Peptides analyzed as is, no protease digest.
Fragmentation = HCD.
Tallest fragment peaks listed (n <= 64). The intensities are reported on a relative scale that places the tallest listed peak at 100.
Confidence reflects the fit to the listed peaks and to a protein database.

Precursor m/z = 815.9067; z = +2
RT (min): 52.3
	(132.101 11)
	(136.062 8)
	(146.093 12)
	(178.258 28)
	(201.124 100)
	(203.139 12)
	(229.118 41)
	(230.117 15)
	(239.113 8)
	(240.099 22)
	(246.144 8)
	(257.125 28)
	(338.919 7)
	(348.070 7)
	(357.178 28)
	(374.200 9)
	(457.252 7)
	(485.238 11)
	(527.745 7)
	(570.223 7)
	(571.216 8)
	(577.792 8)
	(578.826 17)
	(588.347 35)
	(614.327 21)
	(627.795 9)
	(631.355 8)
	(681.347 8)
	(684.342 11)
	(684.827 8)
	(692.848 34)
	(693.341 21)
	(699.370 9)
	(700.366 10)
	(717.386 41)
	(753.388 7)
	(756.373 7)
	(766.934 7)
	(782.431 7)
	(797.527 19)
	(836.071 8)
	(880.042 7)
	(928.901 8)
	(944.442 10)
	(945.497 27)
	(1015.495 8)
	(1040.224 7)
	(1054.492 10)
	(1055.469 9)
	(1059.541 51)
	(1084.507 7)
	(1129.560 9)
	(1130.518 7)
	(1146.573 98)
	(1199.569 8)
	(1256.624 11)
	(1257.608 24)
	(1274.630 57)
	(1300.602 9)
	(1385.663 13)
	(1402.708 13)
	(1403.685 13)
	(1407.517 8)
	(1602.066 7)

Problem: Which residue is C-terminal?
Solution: L/I, that is, leucine or isoleucine.

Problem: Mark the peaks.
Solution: {"a2": 201.124, "y10": 1146.573, "y11": 1274.630, "y9": 1059.541, "y6": 717.386, "b2": 229.118, "y5": 588.347, "y12-H2O++": 692.848, "int(QQ)": 257.125, "b3": 357.178, "y8": 945.497, "y11-NH3": 1257.608, "y12-NH3++": 693.341, "y12-NH3": 1385.663, "y2": 203.139, "b4": 485.238, "y11-H2O": 1256.624, "y1": 132.101, "y6-NH3": 700.366, "y10-NH3": 1129.560, "b11": 1300.602, "y6-H2O": 699.370, "b10": 1199.569, "int(RTQA)": 457.252}

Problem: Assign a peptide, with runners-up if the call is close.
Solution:
  DIQQSNEVERTQAL: very strong, 99%